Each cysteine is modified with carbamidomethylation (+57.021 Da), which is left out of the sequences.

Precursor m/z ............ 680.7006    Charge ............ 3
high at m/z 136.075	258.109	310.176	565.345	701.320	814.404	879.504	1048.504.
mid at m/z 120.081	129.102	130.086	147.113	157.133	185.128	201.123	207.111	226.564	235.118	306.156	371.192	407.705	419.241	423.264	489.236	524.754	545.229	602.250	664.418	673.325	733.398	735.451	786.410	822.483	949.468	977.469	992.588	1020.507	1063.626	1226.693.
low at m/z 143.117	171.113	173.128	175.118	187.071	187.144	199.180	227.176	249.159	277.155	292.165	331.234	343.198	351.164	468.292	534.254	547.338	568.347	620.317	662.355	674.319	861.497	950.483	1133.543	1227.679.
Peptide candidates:
- RDGTDGVIYAIGSAVPHALK: high, 99%
PTMs: none
Formula: C90H146N26O28
Precursor error: -0.0 ppm
Matched intensity: 77%
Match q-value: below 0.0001
Protein: Transketolase (Ferpe_1960, H9UER5)
Protein's organism: Fervidobacterium pennivorans
Observed mass: 2039.080 Da
Specificity: one end was not made by the enzyme
Order taken from the database: R1-D5, A18-L19
Peaks accounted for: 129.102 [y1-H2O+]; 130.086 [y1-NH3+]; 136.075 [imm(Y)]; 143.117 [internal IG-CO]; 147.113 [y1+]; 157.133 [internal AI-CO]; 171.113 [internal IG]; 185.128 [internal AI]; 235.118 [internal PH]; 249.159 [internal IY-CO]; 277.155 [internal IY]; 306.156 [internal PHA]; 331.234 [y3+]; 351.164 [b7++]; 407.705 [b8++]; 419.241 [internal PHAL]; 468.292 [y4+]; 489.236 [b9++]; 524.754 [b10++]; 545.229 [b5+]; 565.345 [y5+]; 602.250 [b6+]; 664.418 [y6+]; 673.325 [a7+]; 701.320 [b7+]; 735.451 [y7+]; 786.410 [a8+]; 814.404 [b8+]; 822.483 [y8+]; 861.497 [y9-H2O+]; 879.504 [y9+]; 949.468 [a9+]; 977.469 [b9+]; 992.588 [y10+]; 1020.507 [a10+]; 1048.504 [b10+]; 1063.626 [y11+]; 1226.693 [y12+]

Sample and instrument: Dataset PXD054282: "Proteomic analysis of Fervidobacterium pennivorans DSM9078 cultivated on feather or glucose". organism=Fervidobacterium pennivorans DSM 9078. Conditions of this sample: strain: DSM 9078; genome: CP003260. The protein sample was treated with trypsin for digestion. Analysis was carried out on Orbitrap Exploris 480.